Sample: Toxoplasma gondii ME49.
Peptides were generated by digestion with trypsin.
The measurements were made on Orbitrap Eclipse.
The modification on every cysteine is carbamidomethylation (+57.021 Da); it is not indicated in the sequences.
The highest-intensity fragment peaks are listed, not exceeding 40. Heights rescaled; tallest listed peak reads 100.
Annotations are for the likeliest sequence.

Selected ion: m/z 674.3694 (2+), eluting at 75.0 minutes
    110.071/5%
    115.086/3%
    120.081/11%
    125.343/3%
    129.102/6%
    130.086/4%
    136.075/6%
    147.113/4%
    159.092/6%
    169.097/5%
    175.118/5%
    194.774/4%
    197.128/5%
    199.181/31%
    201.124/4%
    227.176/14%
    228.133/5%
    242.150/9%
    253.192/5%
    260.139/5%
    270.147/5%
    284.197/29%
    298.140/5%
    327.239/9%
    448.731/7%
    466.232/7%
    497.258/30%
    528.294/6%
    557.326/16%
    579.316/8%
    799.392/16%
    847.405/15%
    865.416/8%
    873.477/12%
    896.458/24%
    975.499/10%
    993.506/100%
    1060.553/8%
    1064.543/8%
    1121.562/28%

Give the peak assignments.
147.11,y(1) +K
466.23,y(4) +GFD
579.32,y(5) +I
896.46,y(8) +PGY
448.73,y(8)²⁺
993.51,y(9) +P
497.26,y(9)²⁺
1064.54,y(10) +A
1121.56,y(11) +G
227.18,b(2) +LI
284.20,b(3) +G
129.10,y(1)-H2O
130.09,y(1)-NH3
975.50,y(9)-H2O
199.18,a(2)
169.10,internal-AP
242.15,internal-IGA
120.08,immonium F
136.08,immonium Y

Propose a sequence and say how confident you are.
LIGAPPGYIGFDK
Confidence in the match: 0.99

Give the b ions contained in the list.
b2 and b3.